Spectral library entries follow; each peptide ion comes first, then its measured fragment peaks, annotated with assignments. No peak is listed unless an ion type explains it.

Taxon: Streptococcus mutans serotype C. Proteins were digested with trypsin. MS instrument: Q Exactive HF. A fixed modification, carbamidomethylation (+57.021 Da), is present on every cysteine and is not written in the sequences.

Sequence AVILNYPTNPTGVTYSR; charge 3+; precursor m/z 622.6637
1192.593: 255 y11
1174.586: 158 y11-H2O
1095.537: 116 y10
994.494: 192 y9
880.451: 1000 y8
862.441: 339 y8-H2O
783.398: 432 y7
682.351: 855 y6
674.390: 101 b6
625.327: 130 y5
526.261: 421 y4
440.728: 124 y8 2+
425.214: 126 y3
341.218: 169 ILN internal
313.150: 183 PTN internal
295.140: 180 PTN-H2O internal
284.196: 358 b3
228.134: 190 LN internal
227.175: 135 IL internal
199.180: 172 IL-CO internal
199.107: 140 PT internal
181.096: 114 PT-H2O internal
175.119: 207 y1
171.113: 602 b2
143.118: 436 a2
136.076: 278 imm(Y)
Match probability: 99%

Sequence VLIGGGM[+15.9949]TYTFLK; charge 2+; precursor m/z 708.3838
1203.606: 242 y11
1139.608: 278 y11-CH4SO
1090.522: 760 y10
1072.507: 47 y10-H2O
1033.501: 168 y9
1026.524: 667 y10-CH4SO
976.476: 66 y8
969.503: 153 y9-CH4SO
912.475: 45 y8-CH4SO
855.459: 31 y7-CH4SO
772.422: 140 y6
754.411: 32 y6-H2O
671.378: 111 y5
508.312: 180 y4
407.264: 125 y3
319.107: 33 GGGM[+15.9949] internal
260.197: 104 y2
228.135: 34 IGG internal
227.174: 35 LI internal
213.159: 939 b2
199.180: 158 LI-CO internal
185.165: 1000 a2
171.113: 73 IG internal
147.112: 124 y1
143.118: 32 IG-CO internal
130.086: 64 y1-NH3
129.102: 69 y1-H2O
120.081: 42 imm(F)
Match probability: 99%

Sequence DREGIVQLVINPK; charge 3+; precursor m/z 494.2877
911.491: 68 b8
883.503: 73 a8
811.505: 88 y7
798.409: 332 b7
794.477: 147 y7-NH3
770.415: 84 a7
683.445: 410 y6
670.350: 473 b6
642.356: 245 a6
571.282: 1000 b5
570.363: 379 y5
543.288: 438 a5
471.292: 322 y4
458.199: 214 b4
358.208: 271 y3
341.179: 132 y3-NH3
244.165: 634 y2
228.134: 194 VQ internal
226.154: 77 y2-H2O
213.160: 111 IV internal
185.165: 100 IV-CO internal
171.112: 64 GI internal
147.113: 162 y1
143.118: 123 GI-CO internal
130.086: 97 y1-NH3
129.102: 138 y1-H2O
Match probability: 99%